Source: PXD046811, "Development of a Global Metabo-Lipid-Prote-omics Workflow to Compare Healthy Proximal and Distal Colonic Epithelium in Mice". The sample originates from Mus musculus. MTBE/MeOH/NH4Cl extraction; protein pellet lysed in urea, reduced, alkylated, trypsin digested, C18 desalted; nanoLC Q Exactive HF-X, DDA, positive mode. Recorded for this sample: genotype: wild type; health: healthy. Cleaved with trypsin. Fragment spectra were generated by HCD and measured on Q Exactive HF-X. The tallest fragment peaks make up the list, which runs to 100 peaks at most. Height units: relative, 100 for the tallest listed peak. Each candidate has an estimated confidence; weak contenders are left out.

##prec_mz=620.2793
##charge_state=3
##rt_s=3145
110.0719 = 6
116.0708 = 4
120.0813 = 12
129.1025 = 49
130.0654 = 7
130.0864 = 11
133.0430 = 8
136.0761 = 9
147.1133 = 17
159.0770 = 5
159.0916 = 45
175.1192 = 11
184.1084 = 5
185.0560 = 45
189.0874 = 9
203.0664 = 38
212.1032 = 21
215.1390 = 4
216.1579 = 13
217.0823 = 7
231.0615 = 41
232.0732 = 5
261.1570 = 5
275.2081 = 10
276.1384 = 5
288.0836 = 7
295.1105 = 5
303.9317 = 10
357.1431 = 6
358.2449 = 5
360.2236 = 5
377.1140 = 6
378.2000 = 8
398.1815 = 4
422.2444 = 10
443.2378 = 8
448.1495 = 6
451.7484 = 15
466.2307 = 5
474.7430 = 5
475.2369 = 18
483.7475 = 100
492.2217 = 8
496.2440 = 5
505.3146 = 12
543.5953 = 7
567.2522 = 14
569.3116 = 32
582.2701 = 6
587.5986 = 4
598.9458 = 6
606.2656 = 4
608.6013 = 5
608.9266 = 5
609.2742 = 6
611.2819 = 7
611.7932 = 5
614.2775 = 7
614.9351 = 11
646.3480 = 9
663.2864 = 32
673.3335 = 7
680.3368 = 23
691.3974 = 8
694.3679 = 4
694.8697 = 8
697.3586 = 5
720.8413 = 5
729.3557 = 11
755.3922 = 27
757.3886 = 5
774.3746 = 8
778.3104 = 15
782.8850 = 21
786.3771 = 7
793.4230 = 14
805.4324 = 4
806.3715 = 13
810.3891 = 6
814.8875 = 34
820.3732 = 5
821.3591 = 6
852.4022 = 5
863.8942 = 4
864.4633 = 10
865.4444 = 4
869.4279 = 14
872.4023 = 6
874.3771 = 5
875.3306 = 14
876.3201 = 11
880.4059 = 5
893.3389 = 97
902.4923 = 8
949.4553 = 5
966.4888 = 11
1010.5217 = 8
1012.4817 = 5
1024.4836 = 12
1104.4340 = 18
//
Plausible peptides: {"N[+0.9840]DGNYRGDPNWFM[+15.9949]KK": "99%"}
Modified residues: deamidation on N1 and oxidation on M13
Molecular formula: C81H115N23O26S
Precursor error: +3.0 ppm
Bond coverage: 12 of 14
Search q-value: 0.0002
Source protein: Transgelin (Tagln, P37804)
Position in protein: 141-155
Species: Mus musculus
Precursor neutral mass: 1857.816 Da
Fragment assignments: [(147.1133, "y_1"), (275.2081, "y_2"), (422.2444, "y_3"), (569.3116, "y_4"), (755.3922, "y_5"), (378.2000, "y_5++"), (869.4279, "y_6"), (966.4888, "y_7"), (483.7475, "y_7++"), (729.3557, "y_11++"), (786.3771, "y_12++"), (814.8875, "y_13++"), (543.5953, "y_13+++"), (872.4023, "y_14++"), (231.0615, "b_2"), (288.0836, "b_3"), (778.3104, "b_7"), (893.3389, "b_8"), (1104.4340, "b_10"), (129.1025, "y_1-H2O"), (130.0864, "y_1-NH3"), (358.2449, "y_3-CH4SO"), (505.3146, "y_4-CH4SO"), (691.3974, "y_5-CH4SO"), (805.4324, "y_6-CH4SO"), (852.4022, "y_6-NH3"), (902.4923, "y_7-CH4SO"), (949.4553, "y_7-NH3"), (451.7484, "y_7-CH4SO++"), (475.2369, "y_7-NH3++"), (697.3586, "y_11-CH4SO++"), (720.8413, "y_11-NH3++"), (782.8850, "y_13-CH4SO++"), (806.3715, "y_13-NH3++"), (863.8942, "y_14-NH3++"), (875.3306, "b_8-H2O"), (876.3201, "b_8-NH3"), (203.0664, "a_2"), (598.9458, "precursor-CH4SO+++"), (614.2775, "precursor-H2O+++"), (184.1084, "internal PN-CO"), (212.1032, "internal PN"), (276.1384, "internal M[+15.9949]K"), (295.1105, "internal FM[+15.9949]"), (398.1815, "internal PNW"), (492.2217, "internal YRGD"), (120.0813, "F immonium"), (136.0761, "Y immonium"), (159.0916, "W immonium")]